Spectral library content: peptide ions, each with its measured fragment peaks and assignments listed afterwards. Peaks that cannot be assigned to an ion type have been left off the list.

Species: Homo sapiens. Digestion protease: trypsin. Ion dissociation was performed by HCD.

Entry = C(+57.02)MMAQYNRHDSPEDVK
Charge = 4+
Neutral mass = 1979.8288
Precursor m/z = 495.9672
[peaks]
- 101.072;23 [imm(Q)]
- 102.056;10 [imm(E)]
- 104.054;54 [imm(M)]
- 110.072;32 [imm(H)]
- 129.103;94 [y1-H2O]
- 130.087;57 [y1-NH3]
- 133.044;46 [a1]
- 136.076;57 [imm(Y)]
- 147.113;98 [y1]
- 175.091;21 [int MA-CO]
- 200.104;13 [int AQ]
- 203.085;9 [int MA]
- 227.104;10 [int PE]
- 228.172;13 [y2-H2O]
- 246.182;100 [y2]
- 264.085;45 [a2]
- 292.079;27 [b2]
- 294.156;11 [y5^2]
- 342.131;62 [int PED]
- 361.208;10 [y3]
- 423.119;16 [b3]
- 429.163;12 [int DSPE]
- 563.925;10 [y14^3]
- 587.306;32 [y5]
- 674.341;14 [y6]
- 680.321;14 [y11^2]
- 744.350;6 [y12^2]
- 779.861;16 [y13^2]
ID confidence: 0.99